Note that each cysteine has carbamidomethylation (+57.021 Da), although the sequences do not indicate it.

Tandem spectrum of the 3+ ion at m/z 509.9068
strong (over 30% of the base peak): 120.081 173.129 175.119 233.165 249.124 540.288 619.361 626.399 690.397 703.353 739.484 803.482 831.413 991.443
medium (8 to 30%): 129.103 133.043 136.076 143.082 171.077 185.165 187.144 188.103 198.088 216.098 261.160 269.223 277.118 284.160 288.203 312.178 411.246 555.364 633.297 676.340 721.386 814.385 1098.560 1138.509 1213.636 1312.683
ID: LFEFCQYEVHR (almost certain, 99%)
Molecular formula: C70H98N18O19S
Calculated mass: 1526.6976 Da
Mass error: +0.6 ppm
Share of listed intensity explained: 40%
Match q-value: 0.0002
From protein: arginine--tRNA ligase (Tb11.46.0008, Q386W0)
Residues: 156-166
Organism: Trypanosoma brucei
Observed mass: 1526.699 Da
Order taken from the database: L1-F2
Fragment matches:
- F immonium, 120.081
- y1, 175.119
- y5, 703.353
- a2, 233.165
- y7, 991.443
- y4, 540.288
- y6, 831.413
- Y immonium, 136.076
- y8, 1138.509
- y3, 411.246
- C(cam) immonium, 133.043
- b2, 261.160
- y2, 312.178
- y6-NH3, 814.385

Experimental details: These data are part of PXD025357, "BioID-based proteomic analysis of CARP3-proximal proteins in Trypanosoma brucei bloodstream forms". Derived from Trypanosoma brucei. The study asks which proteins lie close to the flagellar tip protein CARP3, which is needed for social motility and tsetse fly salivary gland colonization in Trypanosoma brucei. Experimental condition: material: cells; time: bloodstream form. Protein digestion was performed with trypsin. Instrument for these spectra: Q Exactive. Fragment m/z values are singly charged equivalents where a charge could be assigned, and as recorded otherwise.